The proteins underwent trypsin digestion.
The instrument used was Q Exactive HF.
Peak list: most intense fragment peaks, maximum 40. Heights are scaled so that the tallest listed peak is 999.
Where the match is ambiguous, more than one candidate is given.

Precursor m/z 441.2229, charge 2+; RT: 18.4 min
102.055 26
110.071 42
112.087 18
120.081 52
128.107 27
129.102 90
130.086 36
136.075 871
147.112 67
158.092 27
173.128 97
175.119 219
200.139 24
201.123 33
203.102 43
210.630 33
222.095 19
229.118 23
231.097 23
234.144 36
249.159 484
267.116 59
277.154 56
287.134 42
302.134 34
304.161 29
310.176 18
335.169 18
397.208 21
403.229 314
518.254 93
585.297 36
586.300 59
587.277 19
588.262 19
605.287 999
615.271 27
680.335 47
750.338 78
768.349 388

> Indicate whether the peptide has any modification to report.
No, nothing to report.

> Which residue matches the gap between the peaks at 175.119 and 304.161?
The interval measures 129.042 and matches glutamate (E), residue mass 129.043.

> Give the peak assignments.
175.12 -> y1+; 304.16 -> y2+; 403.23 -> y3+; 518.25 -> y4+; 605.29 -> y5+; 768.35 -> y6+; 277.15 -> b2+; 158.09 -> y1-NH3+; 287.13 -> y2-NH3+; 587.28 -> y5-H2O+; 588.26 -> y5-NH3+; 750.34 -> y6-H2O+; 249.16 -> a2+; 201.12 -> internal-VE-CO; 229.12 -> internal-VE; 302.13 -> internal-SDV; 102.06 -> imm(E); 112.09 -> imm(R-NH3); 136.08 -> imm(Y)

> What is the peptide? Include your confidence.
- LYSDVER, probability 0.99